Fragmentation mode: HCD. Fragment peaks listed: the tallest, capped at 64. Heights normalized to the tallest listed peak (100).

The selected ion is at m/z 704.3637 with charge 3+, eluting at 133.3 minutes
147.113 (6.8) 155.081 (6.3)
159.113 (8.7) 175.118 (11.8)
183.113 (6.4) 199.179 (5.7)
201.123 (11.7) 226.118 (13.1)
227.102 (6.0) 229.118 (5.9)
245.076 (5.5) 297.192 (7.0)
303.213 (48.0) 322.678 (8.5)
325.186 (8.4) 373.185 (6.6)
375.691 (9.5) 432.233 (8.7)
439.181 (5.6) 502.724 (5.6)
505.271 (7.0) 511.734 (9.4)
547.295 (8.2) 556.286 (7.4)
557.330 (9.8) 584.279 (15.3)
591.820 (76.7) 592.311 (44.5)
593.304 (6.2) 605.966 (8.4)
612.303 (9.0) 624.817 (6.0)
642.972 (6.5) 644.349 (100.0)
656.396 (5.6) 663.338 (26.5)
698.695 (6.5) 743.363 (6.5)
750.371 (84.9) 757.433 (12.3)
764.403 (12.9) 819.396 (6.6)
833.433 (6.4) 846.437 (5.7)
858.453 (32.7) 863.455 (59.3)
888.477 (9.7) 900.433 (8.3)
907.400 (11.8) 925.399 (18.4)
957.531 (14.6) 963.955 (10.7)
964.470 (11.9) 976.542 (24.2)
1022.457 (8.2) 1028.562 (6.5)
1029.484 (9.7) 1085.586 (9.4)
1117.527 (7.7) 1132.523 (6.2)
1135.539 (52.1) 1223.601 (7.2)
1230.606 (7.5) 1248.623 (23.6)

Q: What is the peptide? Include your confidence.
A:
1) EVAFHPDEPIIISASSDKR (near certain)

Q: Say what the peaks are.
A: [(175.12, "y1"), (303.21, "y2"), (505.27, "y4"), (663.34, "y6"), (750.37, "y7"), (375.69, "y7++"), (863.46, "y8"), (432.23, "y8++"), (976.54, "y9"), (764.40, "y14++"), (229.12, "b2"), (584.28, "b5"), (925.40, "b8"), (1022.46, "b9"), (511.73, "b9++"), (1135.54, "b10"), (1248.62, "b11"), (624.82, "b11++"), (846.44, "y8-NH3"), (907.40, "b8-H2O"), (502.72, "b9-H2O++"), (1117.53, "b10-H2O"), (1230.61, "b11-H2O"), (201.12, "a2"), (556.29, "a5"), (698.70, "parent-NH3+++"), (227.10, "internal-EP"), (245.08, "internal-DE"), (439.18, "internal-PDEP")]